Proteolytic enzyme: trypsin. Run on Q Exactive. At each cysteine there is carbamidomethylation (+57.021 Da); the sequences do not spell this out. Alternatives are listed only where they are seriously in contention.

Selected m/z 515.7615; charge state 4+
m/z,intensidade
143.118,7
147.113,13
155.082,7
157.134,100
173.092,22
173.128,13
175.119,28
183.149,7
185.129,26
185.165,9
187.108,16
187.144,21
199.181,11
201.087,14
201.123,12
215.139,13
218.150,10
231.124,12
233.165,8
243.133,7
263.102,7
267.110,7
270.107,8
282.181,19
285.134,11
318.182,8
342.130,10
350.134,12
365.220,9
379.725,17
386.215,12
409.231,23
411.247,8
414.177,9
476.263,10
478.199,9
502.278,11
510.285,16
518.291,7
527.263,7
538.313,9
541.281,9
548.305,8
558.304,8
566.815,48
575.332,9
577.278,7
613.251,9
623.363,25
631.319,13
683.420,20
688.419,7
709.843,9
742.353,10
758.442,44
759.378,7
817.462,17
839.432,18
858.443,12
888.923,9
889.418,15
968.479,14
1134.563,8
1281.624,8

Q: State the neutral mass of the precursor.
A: 2059.017 Da, found by subtracting 1.00728 from the m/z and multiplying the difference by 4.

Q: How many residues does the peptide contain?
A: The peptide is 17 residues long.

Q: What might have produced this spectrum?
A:
1. AIVDDKHFFEVQEHFAK - 99%

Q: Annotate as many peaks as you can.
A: 147.113 y1 +K | 218.150 y2 +A | 365.220 y3 +F | 502.278 y4 +H | 631.319 y5 +E | 759.378 y6 +Q | 858.443 y7 +V | 1134.563 y9 +FE | 1281.624 y10 +F | 709.843 y11^2 +H | 888.923 y14^2 +DDK | 185.129 b2 +AI | 201.123 y2-NH3 | 243.133 y4-NH3^2 | 742.353 y6-NH3 | 157.134 a2 | 414.177 internal-EHF | 889.418 y14^2+i